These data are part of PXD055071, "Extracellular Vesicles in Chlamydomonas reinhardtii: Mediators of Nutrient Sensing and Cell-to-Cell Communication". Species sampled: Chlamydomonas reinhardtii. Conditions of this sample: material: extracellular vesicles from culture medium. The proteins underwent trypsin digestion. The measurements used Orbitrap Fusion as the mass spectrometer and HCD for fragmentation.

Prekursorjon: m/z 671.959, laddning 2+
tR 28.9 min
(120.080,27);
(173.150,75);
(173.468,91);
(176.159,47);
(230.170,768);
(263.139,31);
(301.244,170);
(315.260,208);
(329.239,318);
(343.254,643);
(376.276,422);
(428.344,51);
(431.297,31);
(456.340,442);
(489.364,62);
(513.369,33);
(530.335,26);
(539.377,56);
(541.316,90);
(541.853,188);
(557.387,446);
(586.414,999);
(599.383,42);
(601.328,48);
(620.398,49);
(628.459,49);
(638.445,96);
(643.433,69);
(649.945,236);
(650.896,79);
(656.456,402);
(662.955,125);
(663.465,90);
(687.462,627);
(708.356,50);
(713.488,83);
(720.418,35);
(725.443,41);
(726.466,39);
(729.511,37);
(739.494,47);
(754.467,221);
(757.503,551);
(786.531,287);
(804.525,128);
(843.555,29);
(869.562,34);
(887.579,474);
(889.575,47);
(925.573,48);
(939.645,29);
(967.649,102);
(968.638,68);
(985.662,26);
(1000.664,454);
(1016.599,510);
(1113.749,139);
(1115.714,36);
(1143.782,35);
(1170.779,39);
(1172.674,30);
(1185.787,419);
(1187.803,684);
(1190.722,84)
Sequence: (tmt)-LLTVTPIK(tmt), probability 99%
Formula: C58[13C]8H117N11[15N]2O15; Theoretical neutral mass: 1341.9001 Da; Matched intensity: 62%; Bonds covered: 7 of 7; Taxon: Chlamydomonas reinhardtii; Neutral mass: 1341.903 Da; Residues the ladder does not order: none
Labelled peaks:
* 376.276 = y1
* 489.364 = y2
* 586.414 = y3
* 687.462 = y4
* 786.531 = y5
* 887.579 = y6
* 1000.664 = y7
* 343.254 = b1
* 456.340 = b2
* 557.387 = b3
* 656.456 = b4
* 757.503 = b5
* 967.649 = b7
* 869.562 = y6-H2O
* 539.377 = b3-H2O
* 638.445 = b4-H2O
* 739.494 = b5-H2O
* 315.260 = a1
* 428.344 = a2
* 628.459 = a4
* 729.511 = a5
* 939.645 = a7
* 662.955 = p-H2O^2+
* 230.170 = intact tag